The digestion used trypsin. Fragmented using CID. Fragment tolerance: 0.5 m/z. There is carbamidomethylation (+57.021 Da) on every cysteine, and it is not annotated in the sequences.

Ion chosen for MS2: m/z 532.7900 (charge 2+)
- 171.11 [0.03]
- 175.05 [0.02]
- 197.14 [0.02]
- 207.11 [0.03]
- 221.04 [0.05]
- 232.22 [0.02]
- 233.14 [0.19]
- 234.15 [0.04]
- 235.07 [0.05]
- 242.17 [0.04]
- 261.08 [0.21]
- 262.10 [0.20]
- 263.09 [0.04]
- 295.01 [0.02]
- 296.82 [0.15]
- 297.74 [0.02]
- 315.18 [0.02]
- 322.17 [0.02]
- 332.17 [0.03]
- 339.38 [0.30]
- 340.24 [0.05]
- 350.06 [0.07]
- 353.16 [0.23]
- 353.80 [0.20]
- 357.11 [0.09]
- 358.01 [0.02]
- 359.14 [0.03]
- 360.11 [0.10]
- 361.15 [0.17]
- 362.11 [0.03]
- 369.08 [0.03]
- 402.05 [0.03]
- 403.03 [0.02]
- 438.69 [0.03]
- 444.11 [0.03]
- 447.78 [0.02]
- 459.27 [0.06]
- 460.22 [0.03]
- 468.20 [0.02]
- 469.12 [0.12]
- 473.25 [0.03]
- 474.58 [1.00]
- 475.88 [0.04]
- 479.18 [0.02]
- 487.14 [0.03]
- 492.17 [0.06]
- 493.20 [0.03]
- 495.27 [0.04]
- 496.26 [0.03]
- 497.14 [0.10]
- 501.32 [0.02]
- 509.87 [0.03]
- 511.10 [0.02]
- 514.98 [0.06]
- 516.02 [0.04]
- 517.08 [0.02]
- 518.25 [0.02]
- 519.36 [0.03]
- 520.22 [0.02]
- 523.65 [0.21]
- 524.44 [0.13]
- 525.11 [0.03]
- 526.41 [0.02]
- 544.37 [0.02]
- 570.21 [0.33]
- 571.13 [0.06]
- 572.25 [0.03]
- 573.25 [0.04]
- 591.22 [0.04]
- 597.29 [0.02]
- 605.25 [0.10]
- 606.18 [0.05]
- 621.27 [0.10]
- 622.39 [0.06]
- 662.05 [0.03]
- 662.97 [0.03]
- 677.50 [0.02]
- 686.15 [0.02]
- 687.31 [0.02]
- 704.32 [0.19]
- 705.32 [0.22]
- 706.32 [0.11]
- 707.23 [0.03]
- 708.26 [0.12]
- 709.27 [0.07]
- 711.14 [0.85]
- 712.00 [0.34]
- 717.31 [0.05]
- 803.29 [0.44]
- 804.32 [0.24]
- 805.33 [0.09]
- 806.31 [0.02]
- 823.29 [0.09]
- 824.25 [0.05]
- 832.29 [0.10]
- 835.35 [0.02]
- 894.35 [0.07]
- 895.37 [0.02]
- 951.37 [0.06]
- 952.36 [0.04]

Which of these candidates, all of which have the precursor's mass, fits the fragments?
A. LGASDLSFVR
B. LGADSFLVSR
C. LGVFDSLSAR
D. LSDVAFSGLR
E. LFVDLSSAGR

B
Looking at matched b and y ions, we get 11 for A, 18 for B, 6 for C, 3 for D and 10 for E.

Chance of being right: 99%
Assignments: 175.05 -> y1+ | 262.10 -> y2+ | 361.15 -> y3+ | 621.27 -> y5+ | 708.26 -> y6+ | 823.29 -> y7+ | 894.35 -> y8+ | 951.37 -> y9+ | 171.11 -> b2+ | 242.17 -> b3+ | 357.11 -> b4+ | 444.11 -> b5+ | 591.22 -> b6+ | 704.32 -> b7+ | 803.29 -> b8+ | 573.25 -> b6-H2O+ | 523.65 -> p-H2O++ | 358.01 -> b4+ isotope | 362.11 -> y3+ isotope | 709.27 -> y6+ isotope | 804.32 -> b8+ isotope | 824.25 -> y7+ isotope | 895.37 -> y8+ isotope | 952.36 -> y9+ isotope